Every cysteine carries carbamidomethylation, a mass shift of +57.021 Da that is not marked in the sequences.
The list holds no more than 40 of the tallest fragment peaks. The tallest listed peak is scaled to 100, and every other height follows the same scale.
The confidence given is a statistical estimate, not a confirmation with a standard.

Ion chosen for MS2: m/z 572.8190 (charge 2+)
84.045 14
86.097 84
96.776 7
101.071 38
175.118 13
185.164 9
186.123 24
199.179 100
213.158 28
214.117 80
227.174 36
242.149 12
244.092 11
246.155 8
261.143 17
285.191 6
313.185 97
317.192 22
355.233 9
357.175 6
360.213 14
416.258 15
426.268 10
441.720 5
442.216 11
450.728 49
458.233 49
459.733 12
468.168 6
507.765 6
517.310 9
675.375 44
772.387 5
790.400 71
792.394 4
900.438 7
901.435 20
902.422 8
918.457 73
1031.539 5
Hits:
1) LLQDTGTVAAR (prob. 99%)
Formula: C48H85N15O17; Monoisotopic mass: 1143.6248 Da; Mass error: -1.2 ppm; Matched intensity: 63%; Bond coverage: 9 of 10; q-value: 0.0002; Measured neutral mass: 1143.623 Da
Assigned peaks:
Q-NH3 immonium	84.045
L/I immonium	86.097
Q immonium	101.071
y1+	175.118
a2+	199.179
b2+	227.174
int. LQ	242.149
int. QD	244.092
y2+	246.155
y3+	317.192
b3+	355.233
int. LQD	357.175
y4+	416.258
y9-H2O++	450.728
y9++	459.733
y10-NH3++	507.765
y5+	517.310
y7+	675.375
y8-H2O+	772.387
y8+	790.400
y9-NH3+	901.435
y9+	918.457
y10+	1031.539

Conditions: The digesting enzyme was trypsin. Instrument: Q Exactive; fragmentation: HCD.